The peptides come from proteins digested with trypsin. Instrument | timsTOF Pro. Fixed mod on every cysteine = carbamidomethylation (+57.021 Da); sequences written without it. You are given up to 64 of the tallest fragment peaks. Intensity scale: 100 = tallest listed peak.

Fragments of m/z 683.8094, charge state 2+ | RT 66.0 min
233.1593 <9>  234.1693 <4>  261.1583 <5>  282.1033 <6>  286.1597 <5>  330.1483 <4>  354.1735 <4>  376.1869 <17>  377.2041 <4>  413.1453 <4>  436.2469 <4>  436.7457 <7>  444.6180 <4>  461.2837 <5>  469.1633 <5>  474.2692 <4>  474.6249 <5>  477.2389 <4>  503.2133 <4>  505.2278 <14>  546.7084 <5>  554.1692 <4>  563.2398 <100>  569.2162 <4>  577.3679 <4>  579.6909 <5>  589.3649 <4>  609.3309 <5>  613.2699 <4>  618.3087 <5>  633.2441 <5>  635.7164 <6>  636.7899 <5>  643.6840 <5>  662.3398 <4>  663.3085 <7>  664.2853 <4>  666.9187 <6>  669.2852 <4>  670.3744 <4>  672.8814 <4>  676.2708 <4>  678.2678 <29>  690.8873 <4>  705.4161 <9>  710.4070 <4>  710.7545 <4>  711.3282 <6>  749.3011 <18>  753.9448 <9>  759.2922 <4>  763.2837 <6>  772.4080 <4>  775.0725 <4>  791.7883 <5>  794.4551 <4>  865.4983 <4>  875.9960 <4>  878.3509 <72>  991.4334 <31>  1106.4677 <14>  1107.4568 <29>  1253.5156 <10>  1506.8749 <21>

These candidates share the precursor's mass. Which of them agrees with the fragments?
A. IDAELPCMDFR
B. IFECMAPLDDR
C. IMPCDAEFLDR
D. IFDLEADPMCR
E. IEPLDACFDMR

Result: D, IFDLEADPMCR.

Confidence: 99%
Ions assigned: b2 at 261.1583, b3 at 376.1869, internal-FDLE at 505.2278, y4 at 563.2398, b5 at 618.3087, y5 at 678.2678, y6 at 749.3011, y7 at 878.3509, y8 at 991.4334, y9 at 1106.4677, y10 at 1253.5156